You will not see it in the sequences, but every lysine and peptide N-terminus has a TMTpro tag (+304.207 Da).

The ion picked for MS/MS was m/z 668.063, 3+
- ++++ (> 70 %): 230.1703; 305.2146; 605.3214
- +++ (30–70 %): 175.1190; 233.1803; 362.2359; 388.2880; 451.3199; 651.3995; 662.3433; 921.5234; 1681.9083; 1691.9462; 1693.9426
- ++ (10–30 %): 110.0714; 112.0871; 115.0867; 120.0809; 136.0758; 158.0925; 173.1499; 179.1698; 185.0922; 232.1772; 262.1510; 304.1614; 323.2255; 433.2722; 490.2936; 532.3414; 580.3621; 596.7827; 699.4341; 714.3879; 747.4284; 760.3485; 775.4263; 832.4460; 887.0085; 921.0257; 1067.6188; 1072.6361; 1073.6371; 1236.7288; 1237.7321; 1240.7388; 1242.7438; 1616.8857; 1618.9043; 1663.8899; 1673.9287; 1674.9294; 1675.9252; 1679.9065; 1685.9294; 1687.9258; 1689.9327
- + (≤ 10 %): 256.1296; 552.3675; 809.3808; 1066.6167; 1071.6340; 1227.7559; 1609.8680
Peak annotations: [(451.3199, "y1 +K"), (580.3621, "y2 +E"), (651.3995, "y3 +A"), (1227.7559, "y6 +GSK"), (699.4341, "y8^2+ +GI"), (362.2359, "b1 +G"), (490.2936, "b2 +Q"), (605.3214, "b3 +D"), (662.3433, "b4 +G"), (775.4263, "b5 +I"), (832.4460, "b6 +G"), (747.4284, "a5"), (305.2146, "tag ion")]
Putative peptide: GQDGIGSKAEK, probability 99%
Cleavages seen: 9 of 10 | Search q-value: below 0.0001 | Organism: Homo sapiens | Observed mass: 2001.167 Da

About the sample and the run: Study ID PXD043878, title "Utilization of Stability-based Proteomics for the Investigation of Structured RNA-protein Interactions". The sample was taken from Homo sapiens. Conditions of this sample: strain: LNCaP; material: nuclear lysate. The protease here was trypsin. Recorded with HCD fragmentation (instrument: Orbitrap Exploris 480).